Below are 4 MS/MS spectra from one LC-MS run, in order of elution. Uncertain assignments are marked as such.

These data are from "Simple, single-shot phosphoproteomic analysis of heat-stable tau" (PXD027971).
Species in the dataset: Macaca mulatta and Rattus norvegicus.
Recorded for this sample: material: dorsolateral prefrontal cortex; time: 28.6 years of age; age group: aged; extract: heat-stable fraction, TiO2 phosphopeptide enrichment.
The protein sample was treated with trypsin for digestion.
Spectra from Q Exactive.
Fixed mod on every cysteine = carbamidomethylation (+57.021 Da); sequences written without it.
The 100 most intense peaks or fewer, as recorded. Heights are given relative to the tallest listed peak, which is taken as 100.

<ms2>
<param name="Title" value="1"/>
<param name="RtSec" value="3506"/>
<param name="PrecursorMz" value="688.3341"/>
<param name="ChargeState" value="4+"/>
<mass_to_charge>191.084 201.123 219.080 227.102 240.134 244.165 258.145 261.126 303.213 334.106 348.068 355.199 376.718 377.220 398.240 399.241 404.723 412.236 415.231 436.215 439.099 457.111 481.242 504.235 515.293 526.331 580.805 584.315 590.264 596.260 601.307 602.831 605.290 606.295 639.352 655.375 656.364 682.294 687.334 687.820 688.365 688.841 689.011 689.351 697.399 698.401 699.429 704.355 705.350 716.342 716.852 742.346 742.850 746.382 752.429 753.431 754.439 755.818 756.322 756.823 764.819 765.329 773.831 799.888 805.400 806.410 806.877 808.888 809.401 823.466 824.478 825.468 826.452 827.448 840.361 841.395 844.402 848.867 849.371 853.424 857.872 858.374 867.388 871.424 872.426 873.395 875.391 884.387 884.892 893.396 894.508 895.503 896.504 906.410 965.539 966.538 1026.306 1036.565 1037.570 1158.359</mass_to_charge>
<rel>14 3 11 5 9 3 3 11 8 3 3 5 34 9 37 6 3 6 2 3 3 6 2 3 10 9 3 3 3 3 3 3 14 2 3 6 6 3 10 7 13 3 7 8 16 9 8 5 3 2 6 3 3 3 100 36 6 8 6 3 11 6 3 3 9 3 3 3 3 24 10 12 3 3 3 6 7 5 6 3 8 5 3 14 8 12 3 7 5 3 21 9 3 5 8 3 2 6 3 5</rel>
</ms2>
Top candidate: EGS[Phospho]PLHKQSSGPSSSPAAAAAPEKPGPK - 0.35; EGSPLHKQSSGPSSS[Phospho]PAAAAAPEKPGPK - 0.15; EGSPLHKQSS[Phospho]GPSSSPAAAAAPEKPGPK - 0.10; EGSPLHKQS[Phospho]SGPSSSPAAAAAPEKPGPK - 0.10
What each peak is (best match):
- y7, 752.429
- y4, 398.240
- y7 iso1, 753.431
- y7^2, 376.718
- y8, 823.466
- y9, 894.508
- b15-18^2, 764.819
- y7^2 iso1, 377.220
- y5, 526.331
- y9 iso1, 895.503
- int. PAA, 240.134
- b17^2, 857.872
- y10, 965.539
- b18-18^2, 884.387
- b18-98^2, 844.402
- y11, 1036.565
- y4 iso1, 399.241
- b17-17^2, 849.371
- y8^2, 412.236
- y6, 655.375
- y7 iso2, 754.439
- b17-18^2, 848.867
- b17^2 iso1, 858.374
- int. PE, 227.102
- b18-18^2 iso1, 884.892
- int. PEK, 355.199
- b15^2, 773.831
- b18^2, 893.396
- y2, 244.165
- y9 iso2, 896.504
- y10 iso1, 966.538
- b17-98^2, 808.888
- int. EK, 258.145
- y11 iso1, 1037.570
- y13^2, 602.831

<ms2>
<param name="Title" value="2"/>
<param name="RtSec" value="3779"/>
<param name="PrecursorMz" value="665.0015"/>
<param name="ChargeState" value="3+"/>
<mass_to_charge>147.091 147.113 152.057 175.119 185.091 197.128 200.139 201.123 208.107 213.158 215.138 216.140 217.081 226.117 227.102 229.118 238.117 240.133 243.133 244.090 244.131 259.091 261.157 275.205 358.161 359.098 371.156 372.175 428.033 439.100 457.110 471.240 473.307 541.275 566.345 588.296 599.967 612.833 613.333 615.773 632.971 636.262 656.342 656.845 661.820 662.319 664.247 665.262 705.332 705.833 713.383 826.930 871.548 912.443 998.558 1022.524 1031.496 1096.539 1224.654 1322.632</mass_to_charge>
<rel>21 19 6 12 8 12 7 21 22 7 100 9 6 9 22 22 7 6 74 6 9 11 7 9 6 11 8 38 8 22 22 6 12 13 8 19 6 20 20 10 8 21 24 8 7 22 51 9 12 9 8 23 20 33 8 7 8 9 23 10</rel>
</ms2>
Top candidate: IEEVLSPEGSPSKS[Phospho]PTKK - 0.60; IEEVLSPEGS[Phospho]PSKSPTKK - 0.20; IEEVLSPEGSPS[Phospho]KSPTKK - 0.15
What each peak is (best match):
- a2, 215.138
- b2, 243.133
- b3, 372.175
- y13-98^2, 656.342
- y12-98, 1224.654
- int. PE, 227.102
- int. EV, 229.118
- int. LS, 201.123
- y12-98^2 iso1, 613.333
- y12-98^2, 612.833
- y1, 147.113
- y15^3, 541.275
- y13^2, 705.332
- y4, 473.307
- int. EE, 259.091
- y12, 1322.632
- y10, 1096.539
- y13^2 iso1, 705.833
- a2 iso1, 216.140
- y2, 275.205
- y10-98, 998.558
- int. SPEG, 371.156
- int. SP, 185.091
- y13-98^2 iso1, 656.845
- y12^2, 661.820
- int. VL, 213.158
- b4, 471.240
- int. EEV, 358.161

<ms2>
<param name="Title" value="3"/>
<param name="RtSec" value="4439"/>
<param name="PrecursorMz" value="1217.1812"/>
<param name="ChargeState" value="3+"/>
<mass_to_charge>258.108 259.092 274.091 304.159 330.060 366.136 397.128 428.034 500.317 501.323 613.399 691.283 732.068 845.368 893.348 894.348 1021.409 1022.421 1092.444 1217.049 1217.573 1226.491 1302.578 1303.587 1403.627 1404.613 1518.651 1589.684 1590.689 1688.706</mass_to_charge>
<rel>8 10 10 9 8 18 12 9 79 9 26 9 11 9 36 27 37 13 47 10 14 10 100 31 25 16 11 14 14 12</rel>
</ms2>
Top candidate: TSSSSSDSSTNLHSPNPSDDGADTPLAQSDEEEER - 0.90
Precursor error: +4.4 ppm
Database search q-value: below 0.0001
Residues the ladder does not order: T1-A22, P25-L26, S29-D30, E34-R35
What each peak is:
- y11, 1302.578
- y9, 1092.444
- y8, 1021.409
- y7, 893.348
- y11 iso1, 1303.587
- y7 iso1, 894.348
- y12, 1403.627
- y8 iso1, 1022.421
- y13, 1518.651
- int. EE, 259.092
- y2, 304.159
- y5, 691.283
- b3-18, 258.108

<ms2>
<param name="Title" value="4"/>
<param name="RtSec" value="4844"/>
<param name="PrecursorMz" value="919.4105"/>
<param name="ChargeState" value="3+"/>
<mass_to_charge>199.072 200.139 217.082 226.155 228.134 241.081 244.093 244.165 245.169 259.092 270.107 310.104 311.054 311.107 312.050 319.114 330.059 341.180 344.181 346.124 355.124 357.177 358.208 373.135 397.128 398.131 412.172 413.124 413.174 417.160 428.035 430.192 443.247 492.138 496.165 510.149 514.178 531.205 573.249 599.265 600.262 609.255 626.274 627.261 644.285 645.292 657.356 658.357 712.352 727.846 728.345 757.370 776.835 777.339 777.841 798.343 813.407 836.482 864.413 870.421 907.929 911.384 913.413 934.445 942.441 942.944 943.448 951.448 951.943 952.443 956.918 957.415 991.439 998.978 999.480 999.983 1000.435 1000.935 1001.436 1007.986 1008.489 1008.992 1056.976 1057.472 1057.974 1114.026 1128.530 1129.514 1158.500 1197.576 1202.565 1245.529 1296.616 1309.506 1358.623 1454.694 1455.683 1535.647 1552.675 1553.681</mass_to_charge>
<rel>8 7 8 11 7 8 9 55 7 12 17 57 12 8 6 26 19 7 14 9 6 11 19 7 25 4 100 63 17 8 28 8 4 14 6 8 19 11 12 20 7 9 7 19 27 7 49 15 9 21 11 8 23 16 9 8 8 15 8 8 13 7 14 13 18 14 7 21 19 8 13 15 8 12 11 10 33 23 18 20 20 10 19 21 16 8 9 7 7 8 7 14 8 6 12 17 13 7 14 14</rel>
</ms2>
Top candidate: ASEENLLSSSSVPSADRDSS[Phospho]PTTNPK - 0.80; ASEENLLSSSSVPSADRDS[Phospho]SPTTNPK - 0.20
What each peak is (best match):
- y2, 244.165
- y6, 657.356
- y19^2, 1000.435
- b6, 644.285
- y14^2, 776.835
- y19^2 iso1, 1000.935
- y20^2 iso1, 1057.472
- y19-98^2, 951.448
- y14-98^2, 727.846
- y20-98^2 iso1, 1008.489
- y20-98^2, 1007.986
- y19-98^2 iso1, 951.943
- b5-17, 514.178
- y3, 358.208
- b6-17, 627.261
- y20^2, 1056.976
- y19^2 iso2, 1001.436
- y14-98, 1454.694
- b3-18, 270.107
- y14^2 iso1, 777.339
- y20^2 iso2, 1057.974
- y6 iso1, 658.357
- y18^2 iso1, 957.415
- y14 iso1, 1553.681
- y14, 1552.675
- y17^2, 913.413
- y18^2, 956.918
- y18-98^2, 907.929
- int. EE, 259.092
- y14-98^2 iso1, 728.345
- y2-18, 226.155
- int. ENL, 357.177
- b5, 531.205
- y20-98^2 iso2, 1008.992
- int. EN, 244.093
- int. SEE, 346.124
- y14^2 iso2, 777.841
- int. EE-18, 241.081
- int. SE, 217.082
- b7, 757.370
- y17-98^2, 864.413
- int. SE-18, 199.072
- y8-98, 813.407
- b4, 417.160
- y19-98^2 iso2, 952.443
- y19-18^2, 991.439
- int. EEN, 373.135
- b6-18, 626.274
- int. NL-28, 200.139
- y8, 911.384
- b6 iso1, 645.292
- int. NL, 228.134
- y2 iso1, 245.169
- y14-17, 1535.647
- y3-17, 341.180
- int. EEN-18, 355.124